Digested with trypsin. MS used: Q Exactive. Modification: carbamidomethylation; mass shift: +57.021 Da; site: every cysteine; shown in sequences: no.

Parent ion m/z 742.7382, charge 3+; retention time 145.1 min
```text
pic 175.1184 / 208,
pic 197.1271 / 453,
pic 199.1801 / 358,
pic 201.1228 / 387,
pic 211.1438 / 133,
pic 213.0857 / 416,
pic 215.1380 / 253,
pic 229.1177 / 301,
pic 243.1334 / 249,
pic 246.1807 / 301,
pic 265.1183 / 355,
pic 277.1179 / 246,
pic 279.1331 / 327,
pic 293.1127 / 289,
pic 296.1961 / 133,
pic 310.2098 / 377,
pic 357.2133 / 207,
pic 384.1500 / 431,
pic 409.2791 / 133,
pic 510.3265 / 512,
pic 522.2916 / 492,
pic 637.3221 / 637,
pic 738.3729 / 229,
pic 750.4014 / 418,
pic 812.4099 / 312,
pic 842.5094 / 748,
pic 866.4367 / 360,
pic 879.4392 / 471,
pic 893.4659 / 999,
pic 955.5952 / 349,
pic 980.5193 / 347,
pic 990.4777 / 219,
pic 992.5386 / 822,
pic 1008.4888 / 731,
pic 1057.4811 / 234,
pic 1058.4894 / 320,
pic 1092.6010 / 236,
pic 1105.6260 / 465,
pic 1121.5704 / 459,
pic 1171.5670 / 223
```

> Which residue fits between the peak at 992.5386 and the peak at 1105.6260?
The spacing comes out at 113.0874. That corresponds to leucine or isoleucine (L/I), residue mass 113.0841.

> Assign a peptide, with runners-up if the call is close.
VPLVTPNGDVLIEELDFEVK
Certainty: confident

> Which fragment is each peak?
b2 (197.1271), internal VT (201.1228), internal PL (211.1438), internal IE-CO (215.1380), internal LD (229.1177), internal IE (243.1334), y2 (246.1807), internal FE (277.1179), b3 (310.2098), y3-H2O (357.2133), internal PNGD (384.1500), b4 (409.2791), b5 (510.3265), y4 (522.2916), y5 (637.3221), y6 (750.4014), y7 (879.4392), b9 (893.4659), y8-H2O (990.4777), b10 (992.5386), y8 (1008.4888), b11 (1105.6260), y9 (1121.5704)

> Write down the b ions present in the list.
b2, b3, b4, b5, b9, b10 and b11.

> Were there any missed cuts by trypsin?
Zero missed sites.